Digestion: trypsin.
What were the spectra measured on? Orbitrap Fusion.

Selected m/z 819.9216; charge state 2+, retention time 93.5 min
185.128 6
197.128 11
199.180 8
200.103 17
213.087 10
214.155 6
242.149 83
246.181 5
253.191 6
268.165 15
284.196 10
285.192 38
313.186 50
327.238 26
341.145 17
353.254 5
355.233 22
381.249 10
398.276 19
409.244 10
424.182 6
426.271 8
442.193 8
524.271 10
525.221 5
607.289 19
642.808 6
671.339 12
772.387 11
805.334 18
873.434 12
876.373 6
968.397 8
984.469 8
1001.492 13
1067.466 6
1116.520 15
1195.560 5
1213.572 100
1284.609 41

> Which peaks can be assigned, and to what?
| m/z | ion |
|---|---|
| 246.181 | y2 +VK |
| 409.244 | y3 +Y |
| 524.271 | y4 +D |
| 671.339 | y5 +F |
| 772.387 | y6 +T |
| 873.434 | y7 +T |
| 1001.492 | y8 +Q |
| 1116.520 | y9 +D |
| 1213.572 | y10 +P |
| 607.289 | y10²⁺ |
| 1284.609 | y11 +A |
| 642.808 | y11²⁺ |
| 242.149 | b3 +AGL |
| 355.233 | b4 +I |
| 426.271 | b5 +A |
| 984.469 | y8-NH3 |
| 1195.560 | y10-H2O |
| 214.155 | a3 |
| 327.238 | a4 |
| 398.276 | a5 |
| 185.128 | int IA |
| 213.087 | int PD |
| 284.196 | int GLI |
| 341.145 | int PDQ |
| 442.193 | int PDQT |

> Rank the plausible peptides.
AGLIAPDQTTFDYVK
Probability: 99%

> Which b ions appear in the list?
b3, b4 and b5.